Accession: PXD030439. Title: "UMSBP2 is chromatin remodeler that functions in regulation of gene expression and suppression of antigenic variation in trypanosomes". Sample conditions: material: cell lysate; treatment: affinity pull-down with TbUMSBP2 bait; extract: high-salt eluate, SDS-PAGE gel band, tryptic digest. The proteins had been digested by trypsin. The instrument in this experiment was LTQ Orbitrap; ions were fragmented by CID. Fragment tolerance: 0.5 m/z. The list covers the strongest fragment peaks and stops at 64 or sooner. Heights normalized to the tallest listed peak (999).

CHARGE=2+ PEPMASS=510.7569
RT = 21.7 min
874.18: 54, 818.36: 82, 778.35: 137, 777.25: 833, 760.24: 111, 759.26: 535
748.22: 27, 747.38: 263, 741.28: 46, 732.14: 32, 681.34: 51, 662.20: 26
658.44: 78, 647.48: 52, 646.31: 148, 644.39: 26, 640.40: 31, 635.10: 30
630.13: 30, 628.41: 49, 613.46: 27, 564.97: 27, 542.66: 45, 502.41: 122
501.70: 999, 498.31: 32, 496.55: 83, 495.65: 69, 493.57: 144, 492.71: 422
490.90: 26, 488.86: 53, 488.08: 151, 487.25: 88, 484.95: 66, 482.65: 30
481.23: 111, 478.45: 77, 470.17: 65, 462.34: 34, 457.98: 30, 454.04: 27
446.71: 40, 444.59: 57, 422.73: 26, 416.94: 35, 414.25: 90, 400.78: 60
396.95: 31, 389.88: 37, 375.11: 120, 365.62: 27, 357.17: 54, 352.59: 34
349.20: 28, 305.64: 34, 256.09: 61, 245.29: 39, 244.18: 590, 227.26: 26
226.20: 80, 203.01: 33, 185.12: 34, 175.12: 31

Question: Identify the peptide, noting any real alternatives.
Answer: DSATMTGIPK 99%

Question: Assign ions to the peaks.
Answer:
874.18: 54 ?, 818.36: 82 y8, 778.35: 137 b8 isotope, 777.25: 833 b8, 760.24: 111 b8-H2O isotope, 759.26: 535 b8-H2O
748.22: 27 y7 isotope, 747.38: 263 y7, 741.28: 46 ?, 732.14: 32 ?, 681.34: 51 ?, 662.20: 26 ?
658.44: 78 ?, 647.48: 52 y6 isotope, 646.31: 148 y6, 644.39: 26 ?, 640.40: 31 ?, 635.10: 30 ?
630.13: 30 ?, 628.41: 49 y6-H2O, 613.46: 27 ?, 564.97: 27 ?, 542.66: 45 ?, 502.41: 122 ?
501.70: 999 p-H2O++, 498.31: 32 y5-NH3, 496.55: 83 ?, 495.65: 69 ?, 493.57: 144 ?, 492.71: 422 ?
490.90: 26 ?, 488.86: 53 ?, 488.08: 151 b5-H2O, 487.25: 88 ?, 484.95: 66 ?, 482.65: 30 ?
481.23: 111 ?, 478.45: 77 ?, 470.17: 65 ?, 462.34: 34 ?, 457.98: 30 ?, 454.04: 27 ?
446.71: 40 ?, 444.59: 57 ?, 422.73: 26 ?, 416.94: 35 ?, 414.25: 90 y4, 400.78: 60 ?
396.95: 31 ?, 389.88: 37 ?, 375.11: 120 b4, 365.62: 27 ?, 357.17: 54 ?, 352.59: 34 ?
349.20: 28 ?, 305.64: 34 ?, 256.09: 61 b3-H2O, 245.29: 39 ?, 244.18: 590 y2, 227.26: 26 ?
226.20: 80 y2-H2O, 203.01: 33 b2, 185.12: 34 ?, 175.12: 31 a2

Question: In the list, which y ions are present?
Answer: y2, y4, y6, y7 and y8.

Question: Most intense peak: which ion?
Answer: At m/z 501.70 the ion is p-H2O++, which denotes the whole peptide after loss of water.